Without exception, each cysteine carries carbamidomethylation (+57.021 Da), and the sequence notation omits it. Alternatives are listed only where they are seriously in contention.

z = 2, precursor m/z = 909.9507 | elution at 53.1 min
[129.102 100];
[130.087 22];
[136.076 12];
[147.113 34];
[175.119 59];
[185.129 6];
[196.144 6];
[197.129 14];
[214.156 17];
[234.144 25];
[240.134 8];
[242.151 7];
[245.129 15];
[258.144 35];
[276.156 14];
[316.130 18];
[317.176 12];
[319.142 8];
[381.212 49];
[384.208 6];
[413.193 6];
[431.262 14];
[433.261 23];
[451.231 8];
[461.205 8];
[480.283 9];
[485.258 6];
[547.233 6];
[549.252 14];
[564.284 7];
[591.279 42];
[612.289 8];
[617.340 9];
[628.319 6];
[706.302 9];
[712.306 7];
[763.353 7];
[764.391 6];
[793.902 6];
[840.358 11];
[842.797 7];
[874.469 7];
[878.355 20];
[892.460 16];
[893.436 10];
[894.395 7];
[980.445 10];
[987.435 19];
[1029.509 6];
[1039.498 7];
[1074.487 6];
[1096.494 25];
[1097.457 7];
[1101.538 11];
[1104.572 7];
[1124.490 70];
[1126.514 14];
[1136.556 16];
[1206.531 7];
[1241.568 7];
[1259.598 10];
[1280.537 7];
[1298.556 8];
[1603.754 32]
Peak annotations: 129.102 y1-H2O; 130.087 y1-NH3; 147.113 y1; 234.144 y2; 381.212 y3; 413.193 HQF internal; 461.205 PFTD internal; 480.283 y4; 617.340 y5; 712.306 PFTDNH internal; 874.469 y7-H2O; 892.460 y7; 1029.509 y8; 1241.568 y10-NH3; 1603.754 y13
Interpretation: SKPFTDNHQFHVFSK
Confidence: 0.99
Modifications: none
Theoretical neutral mass: 1817.8849 Da
Mass error: +1.1 ppm
Matched intensity: 33%
Cleavages seen: 8 of 14
Protein's organism: Schistosoma mansoni
Observed mass: 1817.887 Da

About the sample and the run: Organism: Schistosoma mansoni. Recorded for this sample: material: male posterior third (back end); time: adult, 45 days after mouse infection; sex: male. Protease for the digest: trypsin.